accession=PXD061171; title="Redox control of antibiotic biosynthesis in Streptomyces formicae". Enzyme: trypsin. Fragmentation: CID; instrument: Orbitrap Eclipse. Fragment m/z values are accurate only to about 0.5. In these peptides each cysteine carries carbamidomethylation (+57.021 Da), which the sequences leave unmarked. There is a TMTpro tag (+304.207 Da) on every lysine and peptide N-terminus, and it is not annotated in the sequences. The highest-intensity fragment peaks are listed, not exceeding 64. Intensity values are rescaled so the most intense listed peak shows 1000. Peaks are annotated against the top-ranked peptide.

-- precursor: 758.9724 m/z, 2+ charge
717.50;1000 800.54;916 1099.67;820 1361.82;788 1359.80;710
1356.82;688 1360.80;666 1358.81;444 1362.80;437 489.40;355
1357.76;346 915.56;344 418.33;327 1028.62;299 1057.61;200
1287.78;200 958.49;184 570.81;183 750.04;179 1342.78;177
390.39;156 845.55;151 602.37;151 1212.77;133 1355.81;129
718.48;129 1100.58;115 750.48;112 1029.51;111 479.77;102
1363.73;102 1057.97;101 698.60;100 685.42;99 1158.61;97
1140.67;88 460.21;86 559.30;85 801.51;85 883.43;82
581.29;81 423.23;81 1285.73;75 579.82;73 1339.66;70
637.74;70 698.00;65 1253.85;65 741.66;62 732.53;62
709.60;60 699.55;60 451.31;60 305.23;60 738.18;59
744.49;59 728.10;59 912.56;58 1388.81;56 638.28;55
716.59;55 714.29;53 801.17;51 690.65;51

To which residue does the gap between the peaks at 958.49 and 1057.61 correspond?
Observed difference: 99.12. Matching residue: valine (V). Residue mass: 99.07.

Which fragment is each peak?
460.21,y4
559.30,y5 +V
800.54,y7 +QL
915.56,y8 +D
1028.62,y9 +L
1099.67,y10 +A
418.33,b1 +L
489.40,b2 +A
602.37,b3 +L
717.50,b4 +D
845.55,b5 +Q
958.49,b6 +L
1057.61,b7 +V
1158.61,b8 +T
1342.78,b10 +LA
1140.67,b8-H2O
1253.85,b9-H2O
390.39,a1
750.04,precursor-H2O++
718.48,b4 13C
1029.51,y9 13C
1100.58,y10 13C

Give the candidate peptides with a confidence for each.
LALDQLVTLAR, 99%

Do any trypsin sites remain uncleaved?
Missed cleavages: none.

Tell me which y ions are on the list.
y4, y5, y7, y8, y9 and y10.

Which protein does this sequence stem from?
HTH cro/C1-type domain-containing protein (KY5_7505c, A0A291QM32), residues 51 to 61.